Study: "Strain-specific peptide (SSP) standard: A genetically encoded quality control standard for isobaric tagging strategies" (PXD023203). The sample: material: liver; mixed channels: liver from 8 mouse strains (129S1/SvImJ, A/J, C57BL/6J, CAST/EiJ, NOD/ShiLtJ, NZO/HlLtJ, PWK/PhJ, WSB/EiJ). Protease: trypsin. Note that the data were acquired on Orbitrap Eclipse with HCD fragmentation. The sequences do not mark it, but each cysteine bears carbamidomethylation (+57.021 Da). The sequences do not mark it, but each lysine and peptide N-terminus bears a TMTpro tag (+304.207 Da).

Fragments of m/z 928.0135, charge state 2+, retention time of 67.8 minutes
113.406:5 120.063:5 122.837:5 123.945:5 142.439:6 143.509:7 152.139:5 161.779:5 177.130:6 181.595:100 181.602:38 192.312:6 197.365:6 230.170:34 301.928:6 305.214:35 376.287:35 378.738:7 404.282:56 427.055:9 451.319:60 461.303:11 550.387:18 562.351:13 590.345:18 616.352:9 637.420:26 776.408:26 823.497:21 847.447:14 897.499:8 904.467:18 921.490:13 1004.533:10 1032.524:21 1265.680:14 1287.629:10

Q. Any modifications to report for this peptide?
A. No reportable modification.

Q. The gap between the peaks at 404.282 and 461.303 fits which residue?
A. The gap equals 57.021 and corresponds to glycine (G), which has a residue mass of 57.021.

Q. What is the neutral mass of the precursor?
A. A neutral mass of 1854.012 Da follows from (m/z − 1.00728) × 2.

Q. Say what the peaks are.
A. 451.319 y1, 550.387 y2, 637.420 y3, 823.497 y4, 1265.680 y9, 404.282 b1, 461.303 b2, 590.345 b3, 776.408 b5, 847.447 b6, 904.467 b7, 1032.524 b8, 1287.629 b10-H2O, 376.287 a1, 562.351 a3, 1004.533 a8, 305.214 cleaved tag

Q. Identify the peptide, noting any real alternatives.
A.
1. VGEGEAGQWSVK - confident

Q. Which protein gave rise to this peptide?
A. Hexokinase-4 (Gck, P52792), residues 91 to 102.